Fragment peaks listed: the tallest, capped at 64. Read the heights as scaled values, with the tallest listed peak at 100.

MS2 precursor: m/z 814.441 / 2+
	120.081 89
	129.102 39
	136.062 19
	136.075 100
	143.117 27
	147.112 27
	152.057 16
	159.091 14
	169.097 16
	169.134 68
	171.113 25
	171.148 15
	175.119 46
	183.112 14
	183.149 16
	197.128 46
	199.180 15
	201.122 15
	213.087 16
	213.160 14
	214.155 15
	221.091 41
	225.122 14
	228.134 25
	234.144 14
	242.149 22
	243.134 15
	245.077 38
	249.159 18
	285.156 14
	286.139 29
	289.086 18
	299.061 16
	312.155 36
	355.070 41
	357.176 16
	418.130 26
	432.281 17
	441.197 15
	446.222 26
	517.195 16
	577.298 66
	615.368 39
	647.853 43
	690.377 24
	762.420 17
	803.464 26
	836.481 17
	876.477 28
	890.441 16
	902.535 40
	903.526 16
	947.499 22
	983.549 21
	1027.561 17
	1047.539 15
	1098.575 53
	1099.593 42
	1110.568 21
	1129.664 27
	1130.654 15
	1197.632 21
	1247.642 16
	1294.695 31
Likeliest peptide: YGLPVDFSAFVLATK
Confidence in the match: confident, 99%
Modified residues: none
Share of listed intensity explained: 31%
Source protein: V-type proton ATPase subunit C (Esi_0048_0106, D7G2Q6)
Observed mass: 1626.867 Da
Fragment annotation: imm F 120.081, y1-H2O 129.102, imm Y 136.075, y1 147.112, b2 221.091, PVD internal 312.155, y4 432.281, y12++ 647.853, y8 836.481, y9 983.549, y10 1098.575, y11 1197.632, y12 1294.695

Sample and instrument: This one is from Ectocarpus siliculosus. Sample conditions: strain: Ec32; material: histones from isolated nuclei; extract: acid-extracted histones, SDS-PAGE gel band, protease digest. The proteins had been digested by trypsin. Instrument: Q Exactive HF-X, HCD.